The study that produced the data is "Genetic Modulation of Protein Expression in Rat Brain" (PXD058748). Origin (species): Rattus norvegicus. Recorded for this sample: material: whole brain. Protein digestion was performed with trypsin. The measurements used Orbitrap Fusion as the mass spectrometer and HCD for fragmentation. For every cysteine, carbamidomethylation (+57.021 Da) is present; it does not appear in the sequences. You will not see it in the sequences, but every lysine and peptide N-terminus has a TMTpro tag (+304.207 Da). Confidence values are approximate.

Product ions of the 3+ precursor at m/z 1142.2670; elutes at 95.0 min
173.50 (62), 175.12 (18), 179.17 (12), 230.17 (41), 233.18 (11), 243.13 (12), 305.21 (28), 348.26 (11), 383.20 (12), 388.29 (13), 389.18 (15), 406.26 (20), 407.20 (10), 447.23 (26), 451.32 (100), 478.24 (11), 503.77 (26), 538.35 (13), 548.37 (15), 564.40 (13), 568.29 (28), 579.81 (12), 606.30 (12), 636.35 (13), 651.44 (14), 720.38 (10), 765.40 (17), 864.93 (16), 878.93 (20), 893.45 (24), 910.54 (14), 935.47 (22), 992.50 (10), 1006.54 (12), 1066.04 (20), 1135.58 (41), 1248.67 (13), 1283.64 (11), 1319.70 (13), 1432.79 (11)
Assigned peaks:
y1 +K	451.32
y2 +L	564.40
y3 +S	651.44
y5 +MQ	910.54
y8 +EED	1283.64
b1 +T	406.26
b3 +TE	636.35
b4 +E	765.40
b5 +Q	893.45
b6 +L	1006.54
b7 +E	1135.58
b8 +I	1248.67
b9 +A	1319.70
b10 +L	1432.79
PYQ internal	389.18
intact tag	305.21
Plausible peptides:
- TTEEQLEIALAPYQHLEEDMQSLK - 0.99
Modified residues: only the fixed ones
Calculated mass: 3423.7729 Da
Error: +1.8 ppm
Share of listed intensity explained: 45%
Bonds covered: 14 of 23
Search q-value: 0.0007
Neutral mass: 3423.779 Da